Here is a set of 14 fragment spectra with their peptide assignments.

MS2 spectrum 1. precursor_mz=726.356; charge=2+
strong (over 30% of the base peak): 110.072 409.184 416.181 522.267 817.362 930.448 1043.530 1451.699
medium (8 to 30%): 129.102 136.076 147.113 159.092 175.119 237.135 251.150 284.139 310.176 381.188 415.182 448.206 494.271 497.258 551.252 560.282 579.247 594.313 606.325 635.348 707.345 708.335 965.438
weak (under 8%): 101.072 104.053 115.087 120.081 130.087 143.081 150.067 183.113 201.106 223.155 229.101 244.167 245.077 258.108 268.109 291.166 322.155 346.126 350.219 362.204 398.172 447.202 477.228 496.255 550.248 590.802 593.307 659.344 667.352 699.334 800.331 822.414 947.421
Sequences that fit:
1) GDVHIIPNEMGNR	confident, 99%
Molecular formula: C60H98N20O20S
Species: Trypanosoma brucei
Annotated peaks: Imm-M = 104.05, Imm-H = 110.07, y1 = 175.12, internal VHI = 350.22, a4 = 381.19, b4 = 409.18, y4 = 477.23, a5 = 494.27, b5 = 522.27, y10++ = 590.80, b6 = 635.35, y7-NH3 = 800.33, y7 = 817.36, y8 = 930.45, y9 = 1043.53, prec = 1451.70

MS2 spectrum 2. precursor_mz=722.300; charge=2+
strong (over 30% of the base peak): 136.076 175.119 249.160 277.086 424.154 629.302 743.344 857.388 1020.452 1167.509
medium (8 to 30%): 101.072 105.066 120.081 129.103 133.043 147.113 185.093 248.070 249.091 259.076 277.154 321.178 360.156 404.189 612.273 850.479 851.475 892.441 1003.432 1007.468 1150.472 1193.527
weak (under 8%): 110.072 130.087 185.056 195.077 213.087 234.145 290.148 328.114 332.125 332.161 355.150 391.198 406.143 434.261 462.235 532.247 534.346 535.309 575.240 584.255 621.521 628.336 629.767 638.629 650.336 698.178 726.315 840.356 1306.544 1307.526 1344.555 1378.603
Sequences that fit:
1) M[Oxidation]EFYNNPQNDR	confident, 99%
Molecular formula: C60H86N18O22S
Species: Trypanosoma brucei
Annotated peaks: Imm-Q = 101.07, Imm-F = 120.08, Imm-Y = 136.08, y1 = 175.12, b2-CH4SO = 213.09, a2 = 249.09, b2-H2O = 259.08, b2 = 277.09, y2 = 290.15, b3-CH4SO = 360.16, y3 = 404.19, b3-H2O = 406.14, b3 = 424.15, y4 = 532.25, y5-NH3 = 612.27, y5 = 629.30, y6-NH3 = 726.32, y6 = 743.34, y7-NH3 = 840.36, y7 = 857.39, y8-NH3 = 1003.43, y8 = 1020.45, y9 = 1167.51

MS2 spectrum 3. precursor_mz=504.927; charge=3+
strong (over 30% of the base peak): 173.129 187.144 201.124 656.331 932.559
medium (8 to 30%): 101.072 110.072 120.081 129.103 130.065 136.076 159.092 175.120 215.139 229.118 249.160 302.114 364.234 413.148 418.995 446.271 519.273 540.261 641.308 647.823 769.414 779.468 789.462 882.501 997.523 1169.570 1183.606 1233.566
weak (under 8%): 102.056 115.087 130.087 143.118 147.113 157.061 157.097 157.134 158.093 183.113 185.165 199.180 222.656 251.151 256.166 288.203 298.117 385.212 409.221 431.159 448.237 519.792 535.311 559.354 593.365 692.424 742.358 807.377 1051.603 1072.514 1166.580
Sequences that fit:
1) SLEWDILHAC[Carbamidomethyl]IR	confident, 99%
Molecular formula: C67H105N19O19S
Species: Trypanosoma brucei
Annotated peaks: Imm-E = 102.06, Imm-H = 110.07, y1-NH3 = 158.09, Imm-W = 159.09, a2 = 173.13, y1 = 175.12, b2-H2O = 183.11, b2 = 201.12, internal DI = 229.12, internal LH = 251.15, y2 = 288.20, internal WD = 302.11, internal ILH = 364.23, y6++ = 385.21, internal EWD-H2O = 413.15, internal EWD = 431.16, y3 = 448.24, y4 = 519.27, y10-H2O++ = 647.82, y5 = 656.33, y6 = 769.41, y7 = 882.50, y8 = 997.52, y9-NH3 = 1166.58, y9 = 1183.61

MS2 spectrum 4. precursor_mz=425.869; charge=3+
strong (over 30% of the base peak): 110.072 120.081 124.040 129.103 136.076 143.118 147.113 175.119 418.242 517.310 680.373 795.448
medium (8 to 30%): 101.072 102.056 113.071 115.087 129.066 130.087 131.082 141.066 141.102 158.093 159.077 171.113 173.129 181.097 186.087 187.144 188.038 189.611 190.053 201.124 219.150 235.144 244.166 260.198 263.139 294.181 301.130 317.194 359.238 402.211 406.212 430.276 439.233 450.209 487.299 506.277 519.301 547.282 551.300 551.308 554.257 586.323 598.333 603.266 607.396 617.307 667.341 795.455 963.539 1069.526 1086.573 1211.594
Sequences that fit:
1) [Acetyl]-M[Oxidation]QQHHYVFK	fairly confident, 90%
Molecular formula: C58H82N16O15S
Species: Trypanosoma brucei
Annotated peaks: Imm-Q = 101.07, Imm-H = 110.07, Imm-F = 120.08, y1-H2O = 129.10, y1-NH3 = 130.09, Imm-Y = 136.08, y1 = 147.11, b1 = 190.05, y2 = 294.18, y8-NH3 = 1069.53

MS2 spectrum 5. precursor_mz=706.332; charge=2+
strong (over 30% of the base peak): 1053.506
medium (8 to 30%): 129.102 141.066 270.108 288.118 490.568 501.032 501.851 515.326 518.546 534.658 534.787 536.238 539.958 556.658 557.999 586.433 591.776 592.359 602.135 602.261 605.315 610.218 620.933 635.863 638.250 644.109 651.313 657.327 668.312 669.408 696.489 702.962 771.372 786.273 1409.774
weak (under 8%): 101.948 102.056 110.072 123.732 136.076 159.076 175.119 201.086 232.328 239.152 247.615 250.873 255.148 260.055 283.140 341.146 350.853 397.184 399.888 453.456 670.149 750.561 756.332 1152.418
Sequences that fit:
1) GTEAPGQNPAENAR	fairly confident, 90%
Molecular formula: C56H90N20O23
Species: Trypanosoma brucei
Annotated peaks: Imm-E = 102.06, b2-H2O = 141.07, b2 = 159.08, y1 = 175.12, b3-H2O = 270.11, internal PGQ = 283.14, b3 = 288.12, b4-H2O = 341.15, internal PGQN = 397.18, y6 = 657.33, y7 = 771.37, y10 = 1053.51

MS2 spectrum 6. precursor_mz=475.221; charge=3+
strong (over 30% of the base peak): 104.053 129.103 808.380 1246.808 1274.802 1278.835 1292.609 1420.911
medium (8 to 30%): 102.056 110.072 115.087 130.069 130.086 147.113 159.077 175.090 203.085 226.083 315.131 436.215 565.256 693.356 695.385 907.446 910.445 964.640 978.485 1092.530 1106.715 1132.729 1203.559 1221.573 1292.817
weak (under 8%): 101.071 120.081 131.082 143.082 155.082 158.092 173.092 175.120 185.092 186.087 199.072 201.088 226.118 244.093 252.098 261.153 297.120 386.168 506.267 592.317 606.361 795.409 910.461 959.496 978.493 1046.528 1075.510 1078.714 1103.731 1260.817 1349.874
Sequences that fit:
1) MAENAVDKESSSR	confident, 99%
Molecular formula: C55H94N18O24S
Species: Trypanosoma brucei
Annotated peaks: Imm-E = 102.06, Imm-M = 104.05, y1-NH3 = 158.09, a2 = 175.09, y1 = 175.12, b2 = 203.09, internal AEN-H2O = 297.12, internal AEN = 315.13, internal AENA = 386.17, y4 = 436.22, y5 = 565.26, y6 = 693.36, y7 = 808.38, y8 = 907.45, y9 = 978.49, y10-NH3 = 1075.51, y10 = 1092.53, y11-H2O = 1203.56, y11 = 1221.57, y12 = 1292.61

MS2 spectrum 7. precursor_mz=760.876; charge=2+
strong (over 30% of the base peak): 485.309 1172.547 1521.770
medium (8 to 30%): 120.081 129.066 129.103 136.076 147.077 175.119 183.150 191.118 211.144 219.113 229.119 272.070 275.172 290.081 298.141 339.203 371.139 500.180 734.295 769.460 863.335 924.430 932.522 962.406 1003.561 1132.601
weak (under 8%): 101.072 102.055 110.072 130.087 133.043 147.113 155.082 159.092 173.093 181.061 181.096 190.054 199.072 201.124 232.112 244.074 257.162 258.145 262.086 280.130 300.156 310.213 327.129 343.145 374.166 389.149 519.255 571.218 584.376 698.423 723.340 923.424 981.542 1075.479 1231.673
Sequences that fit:
1) EC[Carbamidomethyl]VEAYANVPLQK	confident, 99%
Molecular formula: C66H105N17O22S
Species: Trypanosoma brucei
Annotated peaks: Imm-Q = 101.07, a1 = 102.06, y1-H2O = 129.10, y1-NH3 = 130.09, Imm-C(cam) = 133.04, Imm-Y = 136.08, y1 = 147.11, internal PL-CO = 183.15, internal VE-CO = 201.12, internal PL = 211.14, internal VE = 229.12, y2-H2O = 257.16, y2-NH3 = 258.15, a2 = 262.09, b2-H2O = 272.07, y2 = 275.17, b2 = 290.08, internal VEA = 300.16, internal VPL = 310.21, internal PLQ = 339.20, b3-H2O = 371.14, b3 = 389.15, y4 = 485.31, b4-H2O = 500.18, b5-H2O = 571.22, y5 = 584.38, y6 = 698.42, y7 = 769.46, y8 = 932.52, y9 = 1003.56, y10 = 1132.60, y11 = 1231.67

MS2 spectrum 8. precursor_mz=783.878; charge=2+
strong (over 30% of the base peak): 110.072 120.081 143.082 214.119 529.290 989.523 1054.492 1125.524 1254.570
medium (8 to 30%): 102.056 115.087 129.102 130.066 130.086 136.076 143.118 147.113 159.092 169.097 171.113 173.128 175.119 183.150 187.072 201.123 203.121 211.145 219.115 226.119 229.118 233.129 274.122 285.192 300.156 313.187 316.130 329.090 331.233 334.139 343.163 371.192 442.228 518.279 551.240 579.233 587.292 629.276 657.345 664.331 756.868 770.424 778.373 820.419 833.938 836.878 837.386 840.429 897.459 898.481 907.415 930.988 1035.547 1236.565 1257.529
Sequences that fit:
1) AAAVEAFENSMDALK	confident, 99%
Molecular formula: C67H107N17O24S
Species: Trypanosoma brucei
Annotated peaks: Imm-E = 102.06, a2 = 115.09, Imm-F = 120.08, y1-H2O = 129.10, y1-NH3 = 130.09, b2 = 143.08, y1 = 147.11, b3 = 214.12, a4 = 285.19, internal AVE = 300.16, b4 = 313.19, y3 = 331.23, internal AAVE = 371.19, b5 = 442.23, y6 = 664.33, y7 = 778.37, y8 = 907.42, y9 = 1054.49, y10 = 1125.52, y11-H2O = 1236.57, y11 = 1254.57

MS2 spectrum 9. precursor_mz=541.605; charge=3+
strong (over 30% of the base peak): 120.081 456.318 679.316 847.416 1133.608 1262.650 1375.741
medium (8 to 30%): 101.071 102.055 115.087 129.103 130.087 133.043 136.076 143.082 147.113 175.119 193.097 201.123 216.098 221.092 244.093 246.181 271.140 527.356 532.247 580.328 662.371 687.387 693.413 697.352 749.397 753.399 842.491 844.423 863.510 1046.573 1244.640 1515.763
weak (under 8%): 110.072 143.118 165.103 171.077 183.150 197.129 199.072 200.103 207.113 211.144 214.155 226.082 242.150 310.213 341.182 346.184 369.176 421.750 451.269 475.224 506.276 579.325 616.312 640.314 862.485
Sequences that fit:
1) AAQLSASFC[Carbamidomethyl]C[Carbamidomethyl]APLVK	confident, 99%
Molecular formula: C70H115N19O21S2
Annotated peaks: Imm-Q = 101.07, a2 = 115.09, Imm-F = 120.08, y1-H2O = 129.10, y1-NH3 = 130.09, Imm-C(cam) = 133.04, b2 = 143.08, y1 = 147.11, y2 = 246.18, b3 = 271.14, internal PLV = 310.21, y4 = 456.32, y5 = 527.36, y6 = 687.39, y7 = 847.42

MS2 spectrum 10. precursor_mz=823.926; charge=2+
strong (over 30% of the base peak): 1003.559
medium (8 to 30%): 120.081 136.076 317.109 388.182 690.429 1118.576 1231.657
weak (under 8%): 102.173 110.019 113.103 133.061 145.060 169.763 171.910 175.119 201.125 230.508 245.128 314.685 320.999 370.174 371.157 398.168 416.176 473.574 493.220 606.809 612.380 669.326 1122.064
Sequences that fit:
1) SGDGVLDPTDFIAALR	fairly confident, 90%
Molecular formula: C72H115N19O25
Species: Trypanosoma brucei
Annotated peaks: Imm-F = 120.08, b2 = 145.06, y1 = 175.12, b4 = 317.11, a5 = 388.18, b5-H2O = 398.17, b5 = 416.18, y6 = 690.43, y9 = 1003.56, y10 = 1118.58, y11 = 1231.66

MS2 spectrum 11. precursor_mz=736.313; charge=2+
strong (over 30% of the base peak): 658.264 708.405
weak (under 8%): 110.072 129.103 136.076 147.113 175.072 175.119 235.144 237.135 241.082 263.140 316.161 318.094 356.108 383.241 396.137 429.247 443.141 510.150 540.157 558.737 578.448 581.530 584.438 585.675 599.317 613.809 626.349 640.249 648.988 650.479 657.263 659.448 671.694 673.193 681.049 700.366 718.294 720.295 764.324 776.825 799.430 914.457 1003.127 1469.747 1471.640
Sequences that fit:
1) [Gln->pyro-Glu]-QEDSDDVTSEHVK	fairly confident, 90%
Molecular formula: C59H90N16O28
Species: Trypanosoma brucei
Annotated peaks: Imm-H = 110.07, y1-H2O = 129.10, y1 = 147.11, b2 = 241.08, b3 = 356.11, y3 = 383.24, b4 = 443.14, b5-H2O = 540.16, y5 = 599.32, b6 = 673.19, y6 = 700.37, y7 = 799.43, y8 = 914.46

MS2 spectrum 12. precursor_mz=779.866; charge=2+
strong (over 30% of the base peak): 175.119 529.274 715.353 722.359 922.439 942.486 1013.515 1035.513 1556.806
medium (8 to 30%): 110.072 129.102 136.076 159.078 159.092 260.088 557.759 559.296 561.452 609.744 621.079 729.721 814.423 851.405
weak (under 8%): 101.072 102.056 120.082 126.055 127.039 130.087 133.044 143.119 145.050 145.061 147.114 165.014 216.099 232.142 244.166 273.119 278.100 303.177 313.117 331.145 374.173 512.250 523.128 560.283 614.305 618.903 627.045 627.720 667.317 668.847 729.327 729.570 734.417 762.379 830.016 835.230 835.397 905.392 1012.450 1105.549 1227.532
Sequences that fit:
1) GDTGSQAQVWPQER	fairly confident, 90%
Molecular formula: C65H99N21O24
Species: Trypanosoma brucei
Annotated peaks: Imm-Q = 101.07, Imm-E = 102.06, a2 = 145.06, Imm-W = 159.09, y1 = 175.12, internal GSQ = 273.12, b4-H2O = 313.12, y4-NH3 = 512.25, y4 = 529.27, y5 = 715.35, y6 = 814.42, y7 = 942.49, b10-H2O = 1012.45, y8 = 1013.52

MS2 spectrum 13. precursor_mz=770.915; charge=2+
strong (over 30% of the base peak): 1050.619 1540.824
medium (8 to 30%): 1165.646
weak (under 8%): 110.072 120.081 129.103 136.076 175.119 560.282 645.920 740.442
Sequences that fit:
1) LFDDGPRPQLVQR	fairly confident, 90%
Molecular formula: C68H109N21O20
Species: Trypanosoma brucei
Annotated peaks: Imm-F = 120.08, y1 = 175.12, y6 = 740.44, y9 = 1050.62, y10 = 1165.65, prec = 1540.82

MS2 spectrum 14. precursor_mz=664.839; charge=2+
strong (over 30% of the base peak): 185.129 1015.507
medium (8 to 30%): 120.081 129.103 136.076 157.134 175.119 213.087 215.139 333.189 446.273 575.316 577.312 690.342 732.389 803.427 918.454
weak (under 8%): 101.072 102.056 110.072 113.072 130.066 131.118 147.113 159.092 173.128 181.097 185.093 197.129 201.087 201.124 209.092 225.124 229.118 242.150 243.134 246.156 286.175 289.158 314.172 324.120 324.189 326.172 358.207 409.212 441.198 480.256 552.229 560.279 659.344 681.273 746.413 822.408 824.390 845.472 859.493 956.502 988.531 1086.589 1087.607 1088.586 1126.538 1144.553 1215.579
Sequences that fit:
1) LAEPDLDELSAR	confident, 99%
Molecular formula: C56H93N15O22
Species: Trypanosoma brucei
Annotated peaks: Imm-E = 102.06, a2 = 157.13, internal LS-CO = 173.13, y1 = 175.12, internal PD-CO = 185.09, b2 = 185.13, internal AE = 201.09, internal LS = 201.12, internal PD = 213.09, internal EL-CO = 215.14, internal EL-H2O = 225.12, internal DL = 229.12, internal EL = 243.13, y2 = 246.16, a3 = 286.18, b3 = 314.17, internal PDL = 326.17, y3 = 333.19, internal PDLD = 441.20, y4 = 446.27, y5 = 575.32, y6 = 690.34, y7 = 803.43, y8 = 918.45, y9 = 1015.51, y10-H2O = 1126.54, y10 = 1144.55, y11 = 1215.58

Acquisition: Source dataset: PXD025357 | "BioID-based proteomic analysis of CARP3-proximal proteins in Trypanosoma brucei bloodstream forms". Sampled organism(s): Trypanosoma brucei. Enzymatic digestion was performed using trypsin. Mass spectrometer used: Q Exactive. The peak lists were processed by MaxQuant, which moves fragments of known charge to their 1+ m/z.